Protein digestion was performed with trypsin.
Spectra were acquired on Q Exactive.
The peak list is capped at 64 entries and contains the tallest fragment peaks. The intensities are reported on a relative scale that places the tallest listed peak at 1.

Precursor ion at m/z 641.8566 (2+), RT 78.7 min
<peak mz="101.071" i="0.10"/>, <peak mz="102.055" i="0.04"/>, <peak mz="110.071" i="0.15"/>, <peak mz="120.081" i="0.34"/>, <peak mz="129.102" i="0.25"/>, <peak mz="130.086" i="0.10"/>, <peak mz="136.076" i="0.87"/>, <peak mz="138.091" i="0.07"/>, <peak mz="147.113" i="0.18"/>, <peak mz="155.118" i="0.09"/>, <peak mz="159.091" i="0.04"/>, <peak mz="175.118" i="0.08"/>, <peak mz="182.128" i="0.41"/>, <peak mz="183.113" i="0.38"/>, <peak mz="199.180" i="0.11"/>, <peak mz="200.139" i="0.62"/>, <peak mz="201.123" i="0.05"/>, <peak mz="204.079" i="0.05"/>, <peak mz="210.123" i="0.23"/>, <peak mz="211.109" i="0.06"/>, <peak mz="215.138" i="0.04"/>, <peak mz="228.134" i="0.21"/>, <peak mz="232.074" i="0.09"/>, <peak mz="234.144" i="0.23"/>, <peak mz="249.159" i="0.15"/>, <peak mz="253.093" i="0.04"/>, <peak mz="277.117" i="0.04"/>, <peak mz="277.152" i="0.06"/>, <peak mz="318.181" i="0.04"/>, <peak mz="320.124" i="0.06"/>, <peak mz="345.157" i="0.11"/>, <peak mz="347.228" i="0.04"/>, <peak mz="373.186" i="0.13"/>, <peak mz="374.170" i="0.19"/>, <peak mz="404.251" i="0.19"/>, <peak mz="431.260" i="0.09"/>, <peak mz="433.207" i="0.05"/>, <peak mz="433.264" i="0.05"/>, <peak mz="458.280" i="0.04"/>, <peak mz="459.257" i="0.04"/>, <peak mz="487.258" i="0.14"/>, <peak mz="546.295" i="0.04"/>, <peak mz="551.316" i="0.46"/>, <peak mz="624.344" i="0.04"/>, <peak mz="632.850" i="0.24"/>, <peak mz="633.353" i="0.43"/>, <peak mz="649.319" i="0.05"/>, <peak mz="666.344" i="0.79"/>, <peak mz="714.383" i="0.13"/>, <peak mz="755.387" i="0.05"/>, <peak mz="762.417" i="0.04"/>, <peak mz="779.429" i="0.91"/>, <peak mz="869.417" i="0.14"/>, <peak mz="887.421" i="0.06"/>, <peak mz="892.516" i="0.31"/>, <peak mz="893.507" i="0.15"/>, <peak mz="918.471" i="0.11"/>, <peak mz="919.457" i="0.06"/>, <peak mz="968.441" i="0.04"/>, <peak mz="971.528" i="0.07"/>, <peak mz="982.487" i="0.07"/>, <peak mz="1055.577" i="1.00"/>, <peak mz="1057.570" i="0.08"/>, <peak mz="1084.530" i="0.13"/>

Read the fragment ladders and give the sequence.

The precursor is at m/z 641.8566, its charge is 2+, and its neutral mass is 1281.699 Da.

y ladder, read from the C-terminal end, beginning with water plus a proton (19.018):
y1 147.113: +128.095 = K
y2 234.144: +87.031 = S
y3 347.228: +113.084 = L/I
y4 404.251: +57.023 = G
y5 551.316: +147.065 = F
y6 666.344: +115.028 = D
y7 779.429: +113.085 = L/I
y8 892.516: +113.087 = L/I
y9 1055.577: +163.061 = Y
Beyond the last y ion, up to the whole peptide (MH+): 227.13 = a mass that would fit A + R, or L/I + N, or Q + V

Partial sequence: <227.13>YLLDFGLSK. Read L as L or I.

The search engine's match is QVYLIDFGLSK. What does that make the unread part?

227.13: QV, 227.127 by calculation
Whole peptide: calculated 1281.697 Da, measured 1281.699.

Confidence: 99%
Ions assigned: 101.071 [a(1)] | 120.081 [imm. F] | 129.102 [y(1)-H2O] | 130.086 [y(1)-NH3] | 136.076 [imm. Y] | 147.113 [y(1)] | 183.113 [int(LS-H2O)] | 200.139 [a(2)] | 201.123 [int(LS)] | 210.123 [b(2)-H2O] | 211.109 [b(2)-NH3] | 228.134 [b(2)] | 234.144 [y(2)] | 249.159 [int(YL-CO)] | 277.152 [int(YL)] | 318.181 [int(FGL)] | 320.124 [int(DFG)] | 347.228 [y(3)] | 373.186 [b(3)-H2O] | 374.170 [b(3)-NH3] | 404.251 [y(4)] | 433.207 [int(IDFG)] | 487.258 [b(4)-NH3] | 551.316 [y(5)] | 632.850 [precursor-H2O^2] | 649.319 [y(6)-NH3] | 666.344 [y(6)] | 714.383 [b(6)-H2O] | 779.429 [y(7)] | 892.516 [y(8)] | 918.471 [b(8)-H2O] | 919.457 [b(8)-NH3] | 1055.577 [y(9)]